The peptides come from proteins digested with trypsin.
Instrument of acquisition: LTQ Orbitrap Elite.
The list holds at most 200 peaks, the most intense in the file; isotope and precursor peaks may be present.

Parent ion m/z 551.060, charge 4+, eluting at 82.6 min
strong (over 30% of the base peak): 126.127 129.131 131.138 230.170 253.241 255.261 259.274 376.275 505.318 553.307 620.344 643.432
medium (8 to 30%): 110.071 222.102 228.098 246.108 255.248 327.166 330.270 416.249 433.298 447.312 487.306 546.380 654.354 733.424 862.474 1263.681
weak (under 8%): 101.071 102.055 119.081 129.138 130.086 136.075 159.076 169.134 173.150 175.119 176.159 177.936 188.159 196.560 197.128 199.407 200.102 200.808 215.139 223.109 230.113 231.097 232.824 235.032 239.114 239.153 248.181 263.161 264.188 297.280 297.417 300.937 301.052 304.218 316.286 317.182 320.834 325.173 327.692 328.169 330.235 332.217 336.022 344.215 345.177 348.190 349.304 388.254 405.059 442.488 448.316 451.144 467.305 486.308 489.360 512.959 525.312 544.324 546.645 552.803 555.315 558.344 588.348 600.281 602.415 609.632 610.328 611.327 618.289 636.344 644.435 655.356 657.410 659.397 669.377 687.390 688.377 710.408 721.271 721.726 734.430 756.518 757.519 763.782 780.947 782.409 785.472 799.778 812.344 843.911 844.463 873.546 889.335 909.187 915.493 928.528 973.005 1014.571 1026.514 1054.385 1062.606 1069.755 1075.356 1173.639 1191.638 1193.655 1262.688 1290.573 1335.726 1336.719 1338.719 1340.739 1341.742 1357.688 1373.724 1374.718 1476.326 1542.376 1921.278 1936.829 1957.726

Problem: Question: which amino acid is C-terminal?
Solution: Lysine, written K.

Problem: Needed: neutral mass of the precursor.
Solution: The calculation (m/z − 1.00728) × 4 returns 2200.211 Da.

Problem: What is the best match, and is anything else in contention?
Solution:
1. [+229.1629]-WHTQAEK[+229.1629]EIDEK[+229.1629] [very high, 99%]

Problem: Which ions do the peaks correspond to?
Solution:
101.07 → imm Q
102.06 → imm E
110.07 → imm H
126.13 → reporter ion
129.13 → reporter ion
129.14 → reporter ion
131.14 → reporter ion
230.17 → whole tag
376.28 → y1+
388.25 → a1+
416.25 → b1+
487.31 → y2-H2O+
505.32 → y2+
525.31 → a2+
553.31 → b2+
558.34 → internal AEK[+229.1629]
620.34 → y3+
636.34 → b3-H2O+
654.35 → b3+
655.36 → b3+ 13C
687.39 → internal AEK[+229.1629]E
710.41 → y8++
733.42 → y4+
734.43 → y4+ 13C
782.41 → b4+
844.46 → y5-H2O+
862.47 → y5+

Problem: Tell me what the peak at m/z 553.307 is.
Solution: At m/z 553.307: b2+, corresponding to the first 2 residues (WH), charge 1+.

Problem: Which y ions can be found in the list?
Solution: y1, y2, y3, y4, y5 and y8.

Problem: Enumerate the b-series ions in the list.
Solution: b1, b2, b3 and b4.